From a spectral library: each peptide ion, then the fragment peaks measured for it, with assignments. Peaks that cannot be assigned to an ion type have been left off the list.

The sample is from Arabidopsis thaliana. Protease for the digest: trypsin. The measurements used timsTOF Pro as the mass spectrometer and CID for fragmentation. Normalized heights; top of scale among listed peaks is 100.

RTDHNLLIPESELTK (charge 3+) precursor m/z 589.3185
346.1269	3	internal-ESE
510.2487	7	b4
624.2886	11	b5
628.8677	3	y11++
703.3679	4	b12++
706.3681	5	y6
709.3873	11	a6
737.3835	62	b6
759.9169	5	b13++
803.4258	100	y7
850.4686	65	b7
916.5106	13	y8
963.5443	8	b8
1029.6127	5	y9
1765.9718	33	p
P(correct): 99%

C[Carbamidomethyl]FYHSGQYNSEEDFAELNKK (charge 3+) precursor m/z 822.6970
280.1143	3	a2
389.2559	5	y3
502.3376	7	y4
522.2216	4	b8++
579.2397	5	b9++
602.8125	4	y10-H2O++
611.8155	3	y10++
631.3855	13	y5
646.8170	3	y11-NH3++
665.9821	4	y17+++
702.4221	7	y6
751.8092	3	b12++
817.0218	4	p-NH3+++
880.3395	6	b7
964.5207	4	y8
1043.4219	6	b8
1617.5859	8	b13
1858.8472	7	y16
1995.9290	6	y17
2159.0088	7	y18
2466.1011	100	p
P(correct): 99%